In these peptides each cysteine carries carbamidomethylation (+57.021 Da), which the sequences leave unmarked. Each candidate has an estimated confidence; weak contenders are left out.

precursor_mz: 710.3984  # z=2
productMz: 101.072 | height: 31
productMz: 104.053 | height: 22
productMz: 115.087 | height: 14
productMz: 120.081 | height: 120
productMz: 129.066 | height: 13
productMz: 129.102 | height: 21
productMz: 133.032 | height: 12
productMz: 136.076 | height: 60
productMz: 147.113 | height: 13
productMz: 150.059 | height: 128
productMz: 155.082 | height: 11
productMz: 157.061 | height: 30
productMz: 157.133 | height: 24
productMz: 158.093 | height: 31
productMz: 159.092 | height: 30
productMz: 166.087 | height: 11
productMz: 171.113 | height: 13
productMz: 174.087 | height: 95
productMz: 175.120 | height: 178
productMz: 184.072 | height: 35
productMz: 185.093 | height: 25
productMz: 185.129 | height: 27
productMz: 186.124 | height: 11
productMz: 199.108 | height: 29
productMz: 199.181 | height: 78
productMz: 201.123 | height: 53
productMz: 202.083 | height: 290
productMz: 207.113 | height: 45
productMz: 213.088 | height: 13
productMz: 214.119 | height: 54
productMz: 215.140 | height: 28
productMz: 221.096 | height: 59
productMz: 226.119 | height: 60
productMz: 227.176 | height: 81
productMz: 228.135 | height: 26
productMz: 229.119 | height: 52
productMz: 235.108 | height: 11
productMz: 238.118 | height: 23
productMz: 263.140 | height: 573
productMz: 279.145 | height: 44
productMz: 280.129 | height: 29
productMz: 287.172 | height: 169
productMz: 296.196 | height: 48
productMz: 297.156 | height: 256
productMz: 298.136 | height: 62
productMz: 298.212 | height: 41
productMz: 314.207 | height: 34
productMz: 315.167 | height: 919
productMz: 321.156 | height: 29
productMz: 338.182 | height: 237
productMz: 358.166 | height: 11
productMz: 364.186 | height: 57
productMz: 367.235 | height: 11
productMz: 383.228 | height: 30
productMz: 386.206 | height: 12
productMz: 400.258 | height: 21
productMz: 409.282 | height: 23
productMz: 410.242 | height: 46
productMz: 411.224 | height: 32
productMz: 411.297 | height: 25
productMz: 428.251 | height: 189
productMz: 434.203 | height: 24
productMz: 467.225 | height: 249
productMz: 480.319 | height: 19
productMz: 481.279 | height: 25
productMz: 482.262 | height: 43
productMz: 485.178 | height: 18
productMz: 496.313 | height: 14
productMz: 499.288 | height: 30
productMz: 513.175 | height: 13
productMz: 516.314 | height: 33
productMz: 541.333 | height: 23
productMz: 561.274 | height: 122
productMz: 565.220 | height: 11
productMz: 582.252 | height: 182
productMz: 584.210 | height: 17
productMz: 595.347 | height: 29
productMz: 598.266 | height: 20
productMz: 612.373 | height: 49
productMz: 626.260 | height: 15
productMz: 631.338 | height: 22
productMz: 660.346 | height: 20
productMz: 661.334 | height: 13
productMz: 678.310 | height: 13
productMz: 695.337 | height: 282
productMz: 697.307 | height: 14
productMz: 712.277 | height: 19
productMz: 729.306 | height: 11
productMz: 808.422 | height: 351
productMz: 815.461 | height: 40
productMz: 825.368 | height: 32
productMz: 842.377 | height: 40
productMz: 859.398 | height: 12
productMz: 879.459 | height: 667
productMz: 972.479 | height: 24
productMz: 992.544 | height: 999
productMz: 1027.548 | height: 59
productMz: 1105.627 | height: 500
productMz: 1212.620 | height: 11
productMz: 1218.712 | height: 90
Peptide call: NSLILAILDEYR
Posterior probability: 0.99
Elemental formula: C64H106N16O20
Theoretical neutral mass: 1418.7769 Da
Precursor error: +3.7 ppm
Protein match: Biotin carboxylase (SMACR_09567, A0A8S8ZG96)
Residues: 973-984
Taxon: Sordaria macrospora
Explained peaks:
136.08 Y immonium
157.13 internal LA-CO
158.09 y1-NH3
174.09 a2
175.12 y1
184.07 b2-H2O
185.13 internal LA
199.18 internal LI-CO
201.12 internal SL
202.08 b2
227.18 internal LI
229.12 internal LD
287.17 a3
296.20 internal SLI-H2O
297.16 b3-H2O
298.21 internal ILA
314.21 internal SLI
315.17 b3
321.16 y2-NH3
338.18 y2
400.26 a4
410.24 b4-H2O
411.22 b4-NH3
411.30 internal LILA
428.25 b4
467.23 y3
541.33 b5
565.22 y4-NH3
582.25 y4
595.35 b6-NH3
612.37 b6
678.31 y5-NH3
695.34 y5
808.42 y6
879.46 y7
992.54 y8
1105.63 y9
1218.71 y10

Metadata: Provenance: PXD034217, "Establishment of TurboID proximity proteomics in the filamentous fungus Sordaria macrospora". The sample was obtained from Sordaria macrospora. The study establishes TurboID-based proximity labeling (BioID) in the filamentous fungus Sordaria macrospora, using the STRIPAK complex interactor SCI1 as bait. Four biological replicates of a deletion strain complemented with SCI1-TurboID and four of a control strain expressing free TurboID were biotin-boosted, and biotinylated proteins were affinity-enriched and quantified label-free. Digest: trypsin. Instrument used: Q Exactive HF. Peaks come from MaxQuant's processed lists, in which most multiply charged fragments are given as 1+.